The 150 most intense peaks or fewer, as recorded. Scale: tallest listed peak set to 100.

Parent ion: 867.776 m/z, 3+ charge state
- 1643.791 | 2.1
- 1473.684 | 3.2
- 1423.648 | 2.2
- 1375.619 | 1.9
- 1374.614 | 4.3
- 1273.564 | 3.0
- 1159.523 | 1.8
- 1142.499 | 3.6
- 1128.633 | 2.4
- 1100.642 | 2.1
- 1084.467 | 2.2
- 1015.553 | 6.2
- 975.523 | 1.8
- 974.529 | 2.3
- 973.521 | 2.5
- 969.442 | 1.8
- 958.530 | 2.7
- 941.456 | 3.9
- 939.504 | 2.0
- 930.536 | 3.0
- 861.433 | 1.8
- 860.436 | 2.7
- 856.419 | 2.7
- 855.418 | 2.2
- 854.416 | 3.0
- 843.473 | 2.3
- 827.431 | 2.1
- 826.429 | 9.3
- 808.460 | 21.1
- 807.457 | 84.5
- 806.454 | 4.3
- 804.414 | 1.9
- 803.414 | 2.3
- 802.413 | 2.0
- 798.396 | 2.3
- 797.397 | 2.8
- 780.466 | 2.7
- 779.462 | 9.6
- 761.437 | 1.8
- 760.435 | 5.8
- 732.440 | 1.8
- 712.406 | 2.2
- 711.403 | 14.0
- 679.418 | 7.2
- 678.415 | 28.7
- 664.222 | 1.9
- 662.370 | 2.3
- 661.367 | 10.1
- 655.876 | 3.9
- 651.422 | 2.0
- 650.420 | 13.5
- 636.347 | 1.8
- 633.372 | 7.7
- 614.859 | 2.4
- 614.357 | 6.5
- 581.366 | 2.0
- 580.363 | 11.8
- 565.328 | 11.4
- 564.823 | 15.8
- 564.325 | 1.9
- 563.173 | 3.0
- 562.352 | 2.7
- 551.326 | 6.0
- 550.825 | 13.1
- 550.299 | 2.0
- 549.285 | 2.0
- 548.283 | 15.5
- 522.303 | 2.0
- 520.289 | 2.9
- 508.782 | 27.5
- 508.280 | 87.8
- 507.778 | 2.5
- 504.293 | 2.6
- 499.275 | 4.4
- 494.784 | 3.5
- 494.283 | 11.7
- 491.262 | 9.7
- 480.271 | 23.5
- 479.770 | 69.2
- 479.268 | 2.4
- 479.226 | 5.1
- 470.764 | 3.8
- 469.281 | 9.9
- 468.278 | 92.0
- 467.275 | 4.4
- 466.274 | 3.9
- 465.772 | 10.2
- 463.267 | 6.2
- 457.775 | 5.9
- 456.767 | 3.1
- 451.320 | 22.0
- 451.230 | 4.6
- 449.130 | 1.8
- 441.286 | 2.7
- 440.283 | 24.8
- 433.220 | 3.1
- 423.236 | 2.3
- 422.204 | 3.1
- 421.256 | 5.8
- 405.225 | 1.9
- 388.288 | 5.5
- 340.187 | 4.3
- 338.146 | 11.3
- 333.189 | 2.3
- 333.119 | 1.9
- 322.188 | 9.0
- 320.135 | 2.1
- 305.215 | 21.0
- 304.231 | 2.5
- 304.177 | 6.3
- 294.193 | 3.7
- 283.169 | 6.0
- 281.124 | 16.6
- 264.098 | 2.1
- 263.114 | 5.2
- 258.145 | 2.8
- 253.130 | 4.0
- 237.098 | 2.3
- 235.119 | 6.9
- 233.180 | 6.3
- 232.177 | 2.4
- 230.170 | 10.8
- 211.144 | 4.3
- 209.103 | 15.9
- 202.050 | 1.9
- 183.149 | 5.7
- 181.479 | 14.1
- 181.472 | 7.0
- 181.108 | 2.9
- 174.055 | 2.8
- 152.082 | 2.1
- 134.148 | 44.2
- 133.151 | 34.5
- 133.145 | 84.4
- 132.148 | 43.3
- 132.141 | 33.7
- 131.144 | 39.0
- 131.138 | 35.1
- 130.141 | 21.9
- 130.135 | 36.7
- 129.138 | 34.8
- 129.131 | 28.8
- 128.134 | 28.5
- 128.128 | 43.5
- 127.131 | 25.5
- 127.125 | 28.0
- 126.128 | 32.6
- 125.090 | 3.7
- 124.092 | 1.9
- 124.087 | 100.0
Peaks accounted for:
451.320 → y1
580.363 → y2
711.403 → y3
826.429 → y4
941.456 → y5
1159.523 → y6
1273.564 → y7
1374.614 → y8
468.278 → b1
678.415 → b3
807.457 → b4
614.357 → b8(2+)
562.352 → y2-H2O
1142.499 → y6-NH3
655.876 → b9-H2O(2+)
440.283 → a1
650.420 → a3
779.462 → a4
340.187 → internal-PIE
421.256 → internal-HGII
449.130 → internal-W[Dioxidation]DD
563.173 → internal-NW[Dioxidation]DD
305.215 → whole tag
126.128 → reporter
127.125 → reporter
127.131 → reporter
128.128 → reporter
128.134 → reporter
129.131 → reporter
129.138 → reporter
130.135 → reporter
130.141 → reporter
131.138 → reporter
131.144 → reporter
132.141 → reporter
132.148 → reporter
133.145 → reporter
133.151 → reporter
134.148 → reporter
441.286 → a1 iso1
469.281 → b1 iso1
581.366 → y2 iso1
614.859 → b8(2+) iso1
651.422 → a3 iso1
679.418 → b3 iso1
712.406 → y3 iso1
780.466 → a4 iso1
808.460 → b4 iso1
827.431 → y4 iso1
1375.619 → y8 iso1
Call: [TMTpro]-YPIEHGIITNW[Dioxidation]DDMEK[TMTpro] (0.90)
Modified residues: a TMTpro tag on the N-terminus, dioxidation on W11 and a TMTpro tag on K16
Elemental formula: C104[13C]14H179N23[15N]4O36S
Explained intensity: 58%
Bonds covered: 11 of 15
Observed mass: 2600.306 Da
Residues the ladder does not order: P2-I3, H5-I8

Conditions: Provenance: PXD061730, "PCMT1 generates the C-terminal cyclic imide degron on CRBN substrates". The study's record names Homo sapiens and Mus musculus. Conditions of this sample: run type: fraction series; material: hippocampus; tmt channels: wild type and Crbn knockout mice (4 each); fraction: 7. The protease used was trypsin. Instrument used: Orbitrap Eclipse. Fragmentation used: HCD.